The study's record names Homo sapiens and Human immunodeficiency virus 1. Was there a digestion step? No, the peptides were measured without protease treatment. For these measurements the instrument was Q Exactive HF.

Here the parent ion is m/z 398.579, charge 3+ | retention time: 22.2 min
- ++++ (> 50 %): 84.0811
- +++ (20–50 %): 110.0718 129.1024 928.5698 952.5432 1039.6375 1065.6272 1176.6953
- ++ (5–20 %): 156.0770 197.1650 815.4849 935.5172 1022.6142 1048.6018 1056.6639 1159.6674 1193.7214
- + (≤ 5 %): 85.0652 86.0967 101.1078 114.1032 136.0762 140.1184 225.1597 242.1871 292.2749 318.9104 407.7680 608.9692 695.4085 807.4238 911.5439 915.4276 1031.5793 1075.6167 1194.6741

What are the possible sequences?
KIKERIRNH, 0.99

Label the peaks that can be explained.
[(84.0811, "imm. K-17"), (86.0967, "imm. L/I"), (101.1078, "a1"), (110.0718, "imm. H"), (156.0770, "y1"), (225.1597, "b2-17"), (242.1871, "b2"), (695.4085, "y5"), (807.4238, "y6-17"), (935.5172, "y7-17"), (952.5432, "y7"), (1048.6018, "y8-17"), (1065.6272, "y8"), (1193.7214, "p")]

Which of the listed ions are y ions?
y1, y5, y7 and y8.

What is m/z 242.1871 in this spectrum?
m/z 242.1871 = b2; the first 2 residues (KI), charge 1+.

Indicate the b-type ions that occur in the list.
b2.

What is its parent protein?
SWI/SNF-related matrix-associated actin-dependent regulator of chromatin subfamily A member 2 (SMARCA2, P51531, Homo sapiens), residues 1451 to 1459 (not unique: other genes encoding it, 1).